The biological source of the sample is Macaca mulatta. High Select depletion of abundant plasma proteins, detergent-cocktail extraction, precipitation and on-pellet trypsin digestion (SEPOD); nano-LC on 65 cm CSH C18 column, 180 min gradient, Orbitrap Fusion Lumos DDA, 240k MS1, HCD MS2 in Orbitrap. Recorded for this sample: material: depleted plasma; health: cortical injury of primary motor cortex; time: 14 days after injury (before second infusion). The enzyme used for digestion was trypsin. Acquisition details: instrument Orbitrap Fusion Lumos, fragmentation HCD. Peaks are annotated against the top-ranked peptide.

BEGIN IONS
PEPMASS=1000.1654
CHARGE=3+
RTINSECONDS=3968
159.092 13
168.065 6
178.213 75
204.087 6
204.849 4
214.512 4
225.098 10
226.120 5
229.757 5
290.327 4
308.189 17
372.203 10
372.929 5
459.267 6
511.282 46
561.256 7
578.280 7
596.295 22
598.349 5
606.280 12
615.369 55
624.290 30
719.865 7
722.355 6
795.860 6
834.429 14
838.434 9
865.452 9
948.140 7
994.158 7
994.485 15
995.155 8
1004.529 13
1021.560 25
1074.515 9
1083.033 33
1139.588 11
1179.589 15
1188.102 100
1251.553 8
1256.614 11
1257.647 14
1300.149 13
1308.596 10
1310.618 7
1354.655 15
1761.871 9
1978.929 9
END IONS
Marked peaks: immonium W 159.092, internal SH 225.098, internal PQ 226.120, y5++ 308.189, y9++ 511.282, a6 596.295, y5-NH3 598.349, b6-H2O 606.280, y5 615.369, b6 624.290, y12++ 719.865, b13-H2O++ 722.355, b8 834.429, y24+++ 948.140, prec-H2O+++ 994.158, prec-NH3+++ 994.485, y9-NH3 1004.529, y9 1021.560, y18-NH3++ 1074.515, y18++ 1083.033, y19++ 1139.588, y20-NH3++ 1179.589, y20++ 1188.102, y22++ 1300.149, y11 1310.618
Sequences that fit: {"GVGWSHPLPQC[+57.0215]EIVKC[+57.0215]EPPPDIRNGR": "90%"}
Elemental formula: C130H204N40O38S2; Calculated monoisotopic mass: 2997.4702 Da; Mass error: +1.4 ppm; Measured neutral mass: 2997.474 Da